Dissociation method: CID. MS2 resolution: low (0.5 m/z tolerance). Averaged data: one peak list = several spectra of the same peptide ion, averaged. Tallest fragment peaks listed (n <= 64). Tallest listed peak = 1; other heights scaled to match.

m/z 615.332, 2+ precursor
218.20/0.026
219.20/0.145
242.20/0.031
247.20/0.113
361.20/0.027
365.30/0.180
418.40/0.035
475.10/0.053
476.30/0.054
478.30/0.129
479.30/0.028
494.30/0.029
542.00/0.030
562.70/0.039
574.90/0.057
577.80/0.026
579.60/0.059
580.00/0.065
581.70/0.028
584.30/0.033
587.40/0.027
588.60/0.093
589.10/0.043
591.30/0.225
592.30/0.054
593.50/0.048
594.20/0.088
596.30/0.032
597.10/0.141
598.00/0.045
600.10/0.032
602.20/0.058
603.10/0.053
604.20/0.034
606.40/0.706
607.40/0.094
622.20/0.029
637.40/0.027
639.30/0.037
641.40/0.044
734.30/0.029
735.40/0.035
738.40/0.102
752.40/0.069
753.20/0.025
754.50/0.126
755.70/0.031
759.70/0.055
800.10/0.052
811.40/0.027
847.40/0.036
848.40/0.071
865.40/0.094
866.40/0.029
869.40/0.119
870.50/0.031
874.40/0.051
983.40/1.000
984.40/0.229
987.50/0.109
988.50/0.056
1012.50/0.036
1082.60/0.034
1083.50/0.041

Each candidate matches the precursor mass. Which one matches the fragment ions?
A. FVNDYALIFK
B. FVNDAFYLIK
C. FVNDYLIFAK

Choice C (FVNDYLIFAK). Matched b and y ions stand at 11 for A, 9 for B and 17 for C.

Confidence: 0.99
Fragment annotation:
m/z 218.20: y2
m/z 219.20: a2
m/z 247.20: b2
m/z 361.20: b3
m/z 365.30: y3
m/z 476.30: b4
m/z 478.30: y4
m/z 479.30: y4 13C
m/z 591.30: y5
m/z 592.30: y5 13C
m/z 606.40: precursor-H2O^2+
m/z 622.20: b5-NH3
m/z 639.30: b5
m/z 734.30: b6-H2O
m/z 735.40: b6-NH3
m/z 752.40: b6
m/z 754.50: y6
m/z 847.40: b7-H2O
m/z 848.40: b7-NH3
m/z 865.40: b7
m/z 866.40: b7 13C
m/z 869.40: y7
m/z 870.50: y7 13C
m/z 983.40: y8
m/z 984.40: y8 13C
m/z 1012.50: b8
m/z 1082.60: y9
m/z 1083.50: b9